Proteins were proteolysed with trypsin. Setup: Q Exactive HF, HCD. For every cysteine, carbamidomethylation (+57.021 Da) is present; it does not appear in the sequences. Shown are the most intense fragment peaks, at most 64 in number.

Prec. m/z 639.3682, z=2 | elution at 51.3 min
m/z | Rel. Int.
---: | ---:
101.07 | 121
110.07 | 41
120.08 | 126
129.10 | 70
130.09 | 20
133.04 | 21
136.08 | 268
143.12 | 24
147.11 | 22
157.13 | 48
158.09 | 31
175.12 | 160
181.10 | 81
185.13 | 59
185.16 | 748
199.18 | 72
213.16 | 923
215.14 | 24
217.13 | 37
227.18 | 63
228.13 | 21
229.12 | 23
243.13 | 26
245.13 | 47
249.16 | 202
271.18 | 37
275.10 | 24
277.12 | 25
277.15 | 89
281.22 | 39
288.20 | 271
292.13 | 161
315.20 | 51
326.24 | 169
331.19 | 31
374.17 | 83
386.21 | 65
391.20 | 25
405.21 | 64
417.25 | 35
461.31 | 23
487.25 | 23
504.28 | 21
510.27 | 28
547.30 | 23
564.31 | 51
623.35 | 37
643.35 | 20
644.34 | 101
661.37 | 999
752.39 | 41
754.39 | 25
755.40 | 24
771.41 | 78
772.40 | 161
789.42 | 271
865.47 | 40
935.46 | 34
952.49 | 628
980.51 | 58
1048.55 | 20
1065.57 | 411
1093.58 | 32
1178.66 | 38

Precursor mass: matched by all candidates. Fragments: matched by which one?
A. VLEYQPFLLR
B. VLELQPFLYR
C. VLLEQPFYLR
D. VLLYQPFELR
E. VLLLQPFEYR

Which one? D, VLLYQPFELR. Count of matched b and y ions: 5 for A, 4 for B, 7 for C, 12 for D and 6 for E.

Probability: 0.99
Assignments:
175.12 → y1
288.20 → y2
417.25 → y3
564.31 → y4
661.37 → y5
331.19 → y5^2
789.42 → y6
952.49 → y7
1065.57 → y8
1178.66 → y9
213.16 → b2
326.24 → b3
158.09 → y1-NH3
271.18 → y2-NH3
643.35 → y5-H2O
644.34 → y5-NH3
771.41 → y6-H2O
772.40 → y6-NH3
386.21 → y6-H2O^2
935.46 → y7-NH3
1048.55 → y8-NH3
185.16 → a2
199.18 → LL-CO internal
215.14 → EL-CO internal
217.13 → PF-CO internal
227.18 → LL internal
243.13 → EL internal
245.13 → PF internal
249.16 → LY-CO internal
277.12 → FE internal
277.15 → LY internal
292.13 → YQ internal
374.17 → PFE internal
405.21 → LYQ internal
487.25 → PFEL internal
101.07 → imm Q
120.08 → imm F
136.08 → imm Y